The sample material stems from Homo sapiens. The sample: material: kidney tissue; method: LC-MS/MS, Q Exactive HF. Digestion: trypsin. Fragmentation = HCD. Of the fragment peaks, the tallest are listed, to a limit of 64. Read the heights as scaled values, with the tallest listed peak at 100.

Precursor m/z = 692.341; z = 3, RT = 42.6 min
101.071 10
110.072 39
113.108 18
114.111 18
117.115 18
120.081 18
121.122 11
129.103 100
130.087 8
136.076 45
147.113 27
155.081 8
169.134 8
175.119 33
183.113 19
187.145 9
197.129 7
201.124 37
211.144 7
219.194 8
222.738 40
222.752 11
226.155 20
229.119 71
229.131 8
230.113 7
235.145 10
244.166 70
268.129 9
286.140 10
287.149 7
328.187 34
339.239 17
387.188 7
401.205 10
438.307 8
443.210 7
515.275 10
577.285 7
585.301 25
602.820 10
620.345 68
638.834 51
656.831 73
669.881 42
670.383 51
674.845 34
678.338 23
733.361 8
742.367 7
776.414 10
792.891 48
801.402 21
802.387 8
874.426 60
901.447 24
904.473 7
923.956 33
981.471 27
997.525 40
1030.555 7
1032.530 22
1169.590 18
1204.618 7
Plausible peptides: {"LDVYTQWHQQSQ[+0.9840]STKPK": 0.75, "LDVYTQWHQQ[+0.9840]SQSTKPK": 0.10}
Organism: Homo sapiens
Marked peaks (top candidate):
147.113 → y1
244.166 → y2
776.414 → y7
904.473 → y8
1032.530 → y9
1169.590 → y10
585.301 → y10++
678.338 → y11++
742.367 → y12++
792.891 → y13++
874.426 → y14++
923.956 → y15++
981.471 → y16++
229.119 → b2
328.187 → b3
129.103 → y1-H2O
130.087 → y1-NH3
226.155 → y2-H2O
733.361 → y12-H2O++
201.124 → a2
230.113 → internal TQ
101.071 → imm. Q
110.072 → imm. H
136.076 → imm. Y